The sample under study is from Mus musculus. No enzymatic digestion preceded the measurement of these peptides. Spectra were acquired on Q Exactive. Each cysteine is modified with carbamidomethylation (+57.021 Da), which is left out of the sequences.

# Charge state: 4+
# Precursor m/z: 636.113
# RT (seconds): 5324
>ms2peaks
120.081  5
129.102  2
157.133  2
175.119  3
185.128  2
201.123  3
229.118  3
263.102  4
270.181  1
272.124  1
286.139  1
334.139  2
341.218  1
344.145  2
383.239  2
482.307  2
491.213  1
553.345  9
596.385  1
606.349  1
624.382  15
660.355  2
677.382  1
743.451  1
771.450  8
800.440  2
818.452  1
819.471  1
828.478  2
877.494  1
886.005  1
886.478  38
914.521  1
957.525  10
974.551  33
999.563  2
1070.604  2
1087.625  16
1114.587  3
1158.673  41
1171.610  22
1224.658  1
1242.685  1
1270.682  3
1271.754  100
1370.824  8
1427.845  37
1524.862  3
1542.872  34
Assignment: [Acetyl]-ALRVAAFDLDGVLALPSIAGAFRR
Certainty: 0.99
Other possibilities: none close
Mods: acetylation on the N-terminus | Share of listed intensity explained: 98% | Protein match: Bifunctional epoxide hydrolase 2 (Ephx2, P34914) | Protein positions: 2-25
Assigned peaks: y12 (1271.754), y11 (1158.673), b8 (886.478), y14 (1427.845), y15 (1542.872), y9 (974.551), b11 (1171.610), y10 (1087.625), b6 (624.382), y9-NH3 (957.525), b5 (553.345), b7 (771.450), y13 (1370.824), imm(F) (120.081), internal FD (263.102), internal DL (229.118), y15-H2O (1524.862), y1 (175.119), b12 (1270.682), internal SI (201.123), b10 (1114.587), internal LA (185.128), b9 (999.563), b3 (383.239), internal AFD (334.139), y6-NH3 (660.355), b4 (482.307), internal LA-CO (157.133), y16^2+ (828.478), internal DLD (344.145), y10-NH3 (1070.604), a7 (743.451), y16-H2O^2+ (819.471), internal LDG (286.139), a6 (596.385), y6 (677.382), internal GVL (270.181), internal DGV (272.124), internal GVLA (341.218), internal FDLD (491.213), y5 (606.349), y8 (877.494), a12 (1242.685)